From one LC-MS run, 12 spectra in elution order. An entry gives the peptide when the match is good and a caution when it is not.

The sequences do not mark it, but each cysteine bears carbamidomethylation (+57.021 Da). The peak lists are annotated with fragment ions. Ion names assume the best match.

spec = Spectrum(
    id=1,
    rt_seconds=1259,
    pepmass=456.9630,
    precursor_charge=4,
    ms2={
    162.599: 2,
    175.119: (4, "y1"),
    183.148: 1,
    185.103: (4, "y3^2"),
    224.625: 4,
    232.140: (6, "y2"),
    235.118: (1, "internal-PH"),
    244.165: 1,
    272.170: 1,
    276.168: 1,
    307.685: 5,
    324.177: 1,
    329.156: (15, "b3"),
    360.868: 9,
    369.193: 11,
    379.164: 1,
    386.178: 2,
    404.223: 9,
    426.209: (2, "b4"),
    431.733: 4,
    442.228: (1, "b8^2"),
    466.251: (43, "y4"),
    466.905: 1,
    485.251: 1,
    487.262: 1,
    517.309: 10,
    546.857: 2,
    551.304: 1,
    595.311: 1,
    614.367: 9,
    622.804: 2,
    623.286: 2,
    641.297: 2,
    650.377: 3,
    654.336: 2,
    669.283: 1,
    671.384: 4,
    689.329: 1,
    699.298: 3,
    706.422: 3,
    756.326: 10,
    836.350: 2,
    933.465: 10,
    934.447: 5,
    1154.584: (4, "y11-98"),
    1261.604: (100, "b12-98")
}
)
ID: RGDPFGPRPPS[Phospho]DPHGR - 99%

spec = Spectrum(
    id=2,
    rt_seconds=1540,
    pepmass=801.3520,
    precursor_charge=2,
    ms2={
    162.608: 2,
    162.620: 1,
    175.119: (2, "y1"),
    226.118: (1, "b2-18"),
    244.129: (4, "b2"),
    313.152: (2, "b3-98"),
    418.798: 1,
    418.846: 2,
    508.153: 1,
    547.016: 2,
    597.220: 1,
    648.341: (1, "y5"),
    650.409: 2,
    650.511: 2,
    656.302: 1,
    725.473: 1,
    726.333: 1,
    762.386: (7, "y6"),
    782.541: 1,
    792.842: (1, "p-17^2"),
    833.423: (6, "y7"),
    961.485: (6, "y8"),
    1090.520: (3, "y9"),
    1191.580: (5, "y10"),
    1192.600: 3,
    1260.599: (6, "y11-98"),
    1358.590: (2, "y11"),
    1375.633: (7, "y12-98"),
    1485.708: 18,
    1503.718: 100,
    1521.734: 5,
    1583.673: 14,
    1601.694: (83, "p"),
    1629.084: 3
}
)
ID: KDS[Phospho]TEQANTQLMR - 95%

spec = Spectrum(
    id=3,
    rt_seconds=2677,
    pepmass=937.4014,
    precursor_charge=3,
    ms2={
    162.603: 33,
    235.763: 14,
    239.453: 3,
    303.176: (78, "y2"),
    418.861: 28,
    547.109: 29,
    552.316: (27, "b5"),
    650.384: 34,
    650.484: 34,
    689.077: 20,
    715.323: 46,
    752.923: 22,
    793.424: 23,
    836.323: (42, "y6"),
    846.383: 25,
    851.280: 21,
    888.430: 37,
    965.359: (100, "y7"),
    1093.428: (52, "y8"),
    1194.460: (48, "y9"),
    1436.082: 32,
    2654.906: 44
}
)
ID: THSILGAASSADYNNNTQECEEDQR - 90%

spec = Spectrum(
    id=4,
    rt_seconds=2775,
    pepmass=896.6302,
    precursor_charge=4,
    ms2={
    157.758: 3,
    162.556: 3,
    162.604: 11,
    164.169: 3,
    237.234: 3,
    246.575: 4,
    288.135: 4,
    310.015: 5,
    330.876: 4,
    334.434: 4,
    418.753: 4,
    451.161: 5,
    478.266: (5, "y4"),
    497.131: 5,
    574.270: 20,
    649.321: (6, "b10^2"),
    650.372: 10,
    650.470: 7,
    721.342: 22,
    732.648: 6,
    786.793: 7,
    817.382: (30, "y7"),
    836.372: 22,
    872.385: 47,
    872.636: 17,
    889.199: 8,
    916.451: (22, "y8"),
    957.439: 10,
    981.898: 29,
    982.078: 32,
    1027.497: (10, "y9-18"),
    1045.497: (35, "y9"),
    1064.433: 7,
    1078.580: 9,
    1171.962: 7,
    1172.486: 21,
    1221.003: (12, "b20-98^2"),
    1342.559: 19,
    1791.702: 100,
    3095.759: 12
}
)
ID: KQQEQQRELEEEDENS[Phospho]DDEVEVDSHTMVK - 60%

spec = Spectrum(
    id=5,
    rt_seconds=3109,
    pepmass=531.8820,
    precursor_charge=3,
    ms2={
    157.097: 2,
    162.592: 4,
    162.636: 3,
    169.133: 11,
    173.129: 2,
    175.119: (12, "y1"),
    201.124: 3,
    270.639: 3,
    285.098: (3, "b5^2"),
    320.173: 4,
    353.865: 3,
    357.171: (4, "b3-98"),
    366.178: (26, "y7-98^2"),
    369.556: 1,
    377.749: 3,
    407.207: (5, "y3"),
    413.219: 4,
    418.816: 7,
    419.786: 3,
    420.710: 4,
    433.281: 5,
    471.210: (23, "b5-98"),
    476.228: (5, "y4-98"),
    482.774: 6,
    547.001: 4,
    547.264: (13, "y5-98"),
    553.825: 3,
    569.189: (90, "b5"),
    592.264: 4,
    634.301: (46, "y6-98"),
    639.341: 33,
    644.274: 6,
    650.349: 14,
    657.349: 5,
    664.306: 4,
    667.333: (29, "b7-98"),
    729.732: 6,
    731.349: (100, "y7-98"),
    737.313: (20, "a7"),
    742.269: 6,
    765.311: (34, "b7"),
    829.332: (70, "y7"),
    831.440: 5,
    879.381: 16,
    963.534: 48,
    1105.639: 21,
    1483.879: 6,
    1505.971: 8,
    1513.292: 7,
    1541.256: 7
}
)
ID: RMS[Phospho]GGPVPSAS[Phospho]MTR - 95%

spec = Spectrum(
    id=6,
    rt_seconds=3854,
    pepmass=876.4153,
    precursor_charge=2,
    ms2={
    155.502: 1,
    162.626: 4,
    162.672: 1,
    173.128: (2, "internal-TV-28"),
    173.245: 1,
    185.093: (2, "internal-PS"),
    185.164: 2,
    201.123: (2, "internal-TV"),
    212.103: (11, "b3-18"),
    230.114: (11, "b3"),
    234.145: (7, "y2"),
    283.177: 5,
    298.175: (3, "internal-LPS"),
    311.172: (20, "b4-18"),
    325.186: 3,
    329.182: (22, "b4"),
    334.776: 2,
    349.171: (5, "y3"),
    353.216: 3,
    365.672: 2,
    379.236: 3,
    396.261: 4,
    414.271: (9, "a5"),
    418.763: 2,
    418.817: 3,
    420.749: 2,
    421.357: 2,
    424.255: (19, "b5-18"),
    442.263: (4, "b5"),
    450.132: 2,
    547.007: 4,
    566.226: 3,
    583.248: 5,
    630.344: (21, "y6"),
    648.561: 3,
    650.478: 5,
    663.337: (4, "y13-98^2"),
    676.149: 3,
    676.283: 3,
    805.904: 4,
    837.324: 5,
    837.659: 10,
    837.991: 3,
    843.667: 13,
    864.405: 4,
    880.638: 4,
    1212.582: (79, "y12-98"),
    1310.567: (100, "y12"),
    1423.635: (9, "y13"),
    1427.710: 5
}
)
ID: GATVLPSSQS[Phospho]NPAIDSK - 40% / GATVLPSS[Phospho]QSNPAIDSK - 35% / GATVLPS[Phospho]SQSNPAIDSK - 15%

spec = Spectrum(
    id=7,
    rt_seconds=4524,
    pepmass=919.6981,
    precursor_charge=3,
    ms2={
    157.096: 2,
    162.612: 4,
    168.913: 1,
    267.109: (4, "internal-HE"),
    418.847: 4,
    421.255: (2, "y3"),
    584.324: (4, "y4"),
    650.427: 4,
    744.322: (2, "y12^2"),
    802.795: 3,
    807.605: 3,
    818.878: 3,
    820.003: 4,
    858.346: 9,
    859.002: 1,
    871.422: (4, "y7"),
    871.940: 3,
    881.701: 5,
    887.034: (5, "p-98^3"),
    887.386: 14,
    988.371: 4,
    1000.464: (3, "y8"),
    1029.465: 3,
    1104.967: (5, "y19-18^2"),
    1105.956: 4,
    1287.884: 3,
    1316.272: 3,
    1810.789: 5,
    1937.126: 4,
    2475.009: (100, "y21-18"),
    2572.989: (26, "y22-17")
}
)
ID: S[Phospho]PHESSESFSDKDEDEATDYVFR - 20% / SPHESS[Phospho]ESFSDKDEDEATDYVFR - 10% / SPHES[Phospho]SESFSDKDEDEATDYVFR - 10% / SPHESSES[Phospho]FSDKDEDEATDYVFR - 10%

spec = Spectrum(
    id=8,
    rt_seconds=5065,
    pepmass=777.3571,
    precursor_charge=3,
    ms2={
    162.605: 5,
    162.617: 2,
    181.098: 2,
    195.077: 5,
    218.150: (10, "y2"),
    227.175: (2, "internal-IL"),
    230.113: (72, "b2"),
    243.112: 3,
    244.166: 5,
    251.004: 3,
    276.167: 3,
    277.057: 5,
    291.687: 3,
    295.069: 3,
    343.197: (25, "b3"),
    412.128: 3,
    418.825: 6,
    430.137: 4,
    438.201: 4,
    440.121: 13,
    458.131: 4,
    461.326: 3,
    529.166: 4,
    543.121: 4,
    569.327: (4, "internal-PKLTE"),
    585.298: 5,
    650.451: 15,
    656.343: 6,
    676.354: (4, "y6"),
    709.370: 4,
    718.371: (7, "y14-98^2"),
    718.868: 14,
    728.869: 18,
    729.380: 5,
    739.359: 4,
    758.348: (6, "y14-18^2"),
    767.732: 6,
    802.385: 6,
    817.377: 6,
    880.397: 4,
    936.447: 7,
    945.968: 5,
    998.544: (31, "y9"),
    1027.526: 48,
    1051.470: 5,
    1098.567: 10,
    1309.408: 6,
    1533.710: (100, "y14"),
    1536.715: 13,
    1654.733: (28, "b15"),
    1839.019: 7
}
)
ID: TQILSSS[Phospho]PPSSS[Phospho]PPKLTEDAK - 35% / TQILS[Phospho]SSPPSSS[Phospho]PPKLTEDAK - 15% / TQILSS[Phospho]SPPSSS[Phospho]PPKLTEDAK - 10% / TQILSSS[Phospho]PPSS[Phospho]SPPKLTEDAK - 5%

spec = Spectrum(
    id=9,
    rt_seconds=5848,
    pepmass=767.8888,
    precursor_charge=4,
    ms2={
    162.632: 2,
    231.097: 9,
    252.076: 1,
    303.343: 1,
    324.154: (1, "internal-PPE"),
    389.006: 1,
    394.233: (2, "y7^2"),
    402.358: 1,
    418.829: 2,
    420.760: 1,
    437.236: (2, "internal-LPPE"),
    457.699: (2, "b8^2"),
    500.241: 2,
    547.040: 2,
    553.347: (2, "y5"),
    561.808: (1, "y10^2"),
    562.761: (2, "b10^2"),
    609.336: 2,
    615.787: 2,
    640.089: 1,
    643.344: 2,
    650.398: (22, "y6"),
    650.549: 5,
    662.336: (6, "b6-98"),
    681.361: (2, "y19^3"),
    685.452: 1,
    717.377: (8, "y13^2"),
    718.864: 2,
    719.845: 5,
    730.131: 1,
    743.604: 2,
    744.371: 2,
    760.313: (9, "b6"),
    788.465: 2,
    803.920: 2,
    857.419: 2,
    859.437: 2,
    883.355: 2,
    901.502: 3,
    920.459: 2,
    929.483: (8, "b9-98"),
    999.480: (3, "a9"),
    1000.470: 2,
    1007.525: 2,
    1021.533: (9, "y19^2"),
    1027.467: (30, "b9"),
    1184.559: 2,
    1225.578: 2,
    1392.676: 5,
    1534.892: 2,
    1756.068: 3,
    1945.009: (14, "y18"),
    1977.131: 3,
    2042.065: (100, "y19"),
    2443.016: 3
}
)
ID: IHRAS[Phospho]DPGLPPELATPVDTYAHPPPLAR - 90%

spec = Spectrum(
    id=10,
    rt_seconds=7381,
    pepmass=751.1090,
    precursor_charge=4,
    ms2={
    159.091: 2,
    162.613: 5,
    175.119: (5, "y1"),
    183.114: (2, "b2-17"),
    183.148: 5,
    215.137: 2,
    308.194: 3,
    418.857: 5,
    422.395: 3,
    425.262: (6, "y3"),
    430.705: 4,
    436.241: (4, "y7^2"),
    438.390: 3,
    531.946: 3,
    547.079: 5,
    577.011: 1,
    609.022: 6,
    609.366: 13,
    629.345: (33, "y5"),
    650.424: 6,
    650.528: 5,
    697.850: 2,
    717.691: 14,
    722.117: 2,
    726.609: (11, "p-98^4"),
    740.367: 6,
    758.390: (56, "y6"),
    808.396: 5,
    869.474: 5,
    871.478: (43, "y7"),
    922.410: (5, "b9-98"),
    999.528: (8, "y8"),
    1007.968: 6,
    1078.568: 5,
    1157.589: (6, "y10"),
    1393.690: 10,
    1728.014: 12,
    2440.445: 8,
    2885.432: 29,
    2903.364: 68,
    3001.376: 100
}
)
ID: AKGS[Phospho]QSST[Phospho]LPAKGQETLSAQLEGFLHR - 15% / AKGS[Phospho]QSS[Phospho]TLPAKGQETLSAQLEGFLHR - 10% / AKGSQSS[Phospho]T[Phospho]LPAKGQETLSAQLEGFLHR - 10% / AKGSQS[Phospho]ST[Phospho]LPAKGQETLSAQLEGFLHR - 10%

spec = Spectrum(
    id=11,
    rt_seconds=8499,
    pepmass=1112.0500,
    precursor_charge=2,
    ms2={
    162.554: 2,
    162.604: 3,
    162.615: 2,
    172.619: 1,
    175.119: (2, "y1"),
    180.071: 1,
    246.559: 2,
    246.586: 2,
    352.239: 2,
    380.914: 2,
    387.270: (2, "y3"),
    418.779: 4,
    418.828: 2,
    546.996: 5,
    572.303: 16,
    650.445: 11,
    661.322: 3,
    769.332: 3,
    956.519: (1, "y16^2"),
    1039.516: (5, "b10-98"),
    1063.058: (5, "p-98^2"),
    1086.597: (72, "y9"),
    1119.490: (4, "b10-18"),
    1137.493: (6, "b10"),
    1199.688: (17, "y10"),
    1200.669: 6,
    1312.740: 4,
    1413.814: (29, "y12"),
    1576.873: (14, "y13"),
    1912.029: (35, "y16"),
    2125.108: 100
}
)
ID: SGS[Phospho]PTHYTLLPTLQMEVLR - 60% / S[Phospho]GSPTHYTLLPTLQMEVLR - 30%

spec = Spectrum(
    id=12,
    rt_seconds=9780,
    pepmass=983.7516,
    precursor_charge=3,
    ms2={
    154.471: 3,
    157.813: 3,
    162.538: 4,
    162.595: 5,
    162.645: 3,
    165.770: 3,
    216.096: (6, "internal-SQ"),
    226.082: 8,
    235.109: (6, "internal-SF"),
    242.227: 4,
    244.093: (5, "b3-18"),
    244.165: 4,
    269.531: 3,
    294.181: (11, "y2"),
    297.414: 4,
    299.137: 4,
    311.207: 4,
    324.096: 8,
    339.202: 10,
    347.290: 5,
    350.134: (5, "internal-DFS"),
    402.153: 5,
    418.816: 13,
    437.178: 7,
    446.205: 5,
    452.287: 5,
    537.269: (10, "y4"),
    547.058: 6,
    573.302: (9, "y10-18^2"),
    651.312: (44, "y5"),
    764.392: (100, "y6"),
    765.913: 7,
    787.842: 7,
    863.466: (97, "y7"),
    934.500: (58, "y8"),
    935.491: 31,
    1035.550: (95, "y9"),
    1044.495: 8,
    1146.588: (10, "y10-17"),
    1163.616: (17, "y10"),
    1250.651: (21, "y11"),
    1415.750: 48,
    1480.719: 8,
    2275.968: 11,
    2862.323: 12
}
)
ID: SSSFS[Phospho]PVHFDS[Phospho]VDFSQTAVLNNEFK - 35% / SS[Phospho]SFS[Phospho]PVHFDSVDFSQTAVLNNEFK - 15% / SSS[Phospho]FS[Phospho]PVHFDSVDFSQTAVLNNEFK - 10% / S[Phospho]SSFS[Phospho]PVHFDSVDFSQTAVLNNEFK - 10%

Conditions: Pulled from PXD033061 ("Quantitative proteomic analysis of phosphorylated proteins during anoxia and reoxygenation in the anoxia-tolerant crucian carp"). Organism: Carassius carassius. The sample: material: brain; extract: phosphopeptides (TiO2 enrichment). The sample was digested using trypsin. MS used: Q Exactive.